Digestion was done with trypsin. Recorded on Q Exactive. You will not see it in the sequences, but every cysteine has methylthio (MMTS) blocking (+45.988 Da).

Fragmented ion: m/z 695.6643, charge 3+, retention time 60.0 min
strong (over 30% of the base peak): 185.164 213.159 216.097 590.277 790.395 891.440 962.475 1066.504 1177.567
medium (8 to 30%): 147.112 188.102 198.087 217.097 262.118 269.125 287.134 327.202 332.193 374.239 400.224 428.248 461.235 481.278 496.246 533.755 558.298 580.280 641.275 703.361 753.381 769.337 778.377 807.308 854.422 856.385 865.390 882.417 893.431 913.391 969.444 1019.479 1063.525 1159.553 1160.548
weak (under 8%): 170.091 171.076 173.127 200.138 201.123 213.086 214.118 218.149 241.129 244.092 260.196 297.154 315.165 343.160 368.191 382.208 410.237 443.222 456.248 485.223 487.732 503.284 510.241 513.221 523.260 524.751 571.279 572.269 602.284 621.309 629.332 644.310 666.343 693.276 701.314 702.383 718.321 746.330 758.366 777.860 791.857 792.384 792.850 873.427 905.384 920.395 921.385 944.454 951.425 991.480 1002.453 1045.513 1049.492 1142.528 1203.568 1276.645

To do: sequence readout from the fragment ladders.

Since the precursor at m/z 695.6643 has charge 3+, its neutral mass is 2083.971 Da.

y series read C-terminus first; origin at water plus a proton (19.018):
y1 147.112: +128.094 = K
y2 260.196: +113.084 = L/I
y3 374.239: +114.043 = N
y4 503.284: +129.045 = E
y5 666.343: +163.059 = Y
y6 753.381: +87.038 = S
y7 854.422: +101.041 = T
y8 969.444: +115.022 = D
y9 1066.504: +97.060 = P
y10 1203.568: +137.064 = H
Gap between the last y ion and the whole peptide (MH+): 881.41 = residues left unassigned

The b series goes from the N-terminus, and its starting value is a proton (1.007):
b2 262.118: +261.111 = a gap that may be F + N (this step gives no order)
b4 513.221: +251.103 = a gap that may be H + N (this step gives no order)
b5 641.275: +128.054 = Q
b6 769.337: +128.062 = Q
b7 882.417: +113.080 = L/I
b8 1019.479: +137.062 = H

What the steps support is <gap 261.111><gap 251.103>QQLHPDTSYENLK; they leave the rest open. Read L as L or I.

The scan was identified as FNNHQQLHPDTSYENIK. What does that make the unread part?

FN accounts for the 261.111 gap (calc. 261.111).
NH accounts for the 251.103 gap (calc. 251.102).
Total: 2083.971 Da calculated, 2083.971 Da from the precursor.

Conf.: secure
Interpreted peaks: 147.112 (y1), 260.196 (y2), 262.118 (b2), 368.191 (y6-18^2+), 374.239 (y3), 485.223 (y8^2+), 503.284 (y4), 510.241 (b8^2+), 513.221 (b4), 524.751 (y9-18^2+), 533.755 (y9^2+), 602.284 (y10^2+), 641.275 (b5), 666.343 (y5), 693.276 (int(PDTSYE)), 701.314 (b12-18^2+), 753.381 (y6), 769.337 (b6), 778.377 (y13-17^2+), 791.857 (b13^2+), 854.422 (y7), 856.385 (b14^2+), 865.390 (b7-17), 882.417 (b7), 913.391 (b15^2+), 951.425 (y8-18), 969.444 (y8), 991.480 (a8), 1002.453 (b8-17), 1019.479 (b8), 1049.492 (y9-17), 1066.504 (y9), 1203.568 (y10)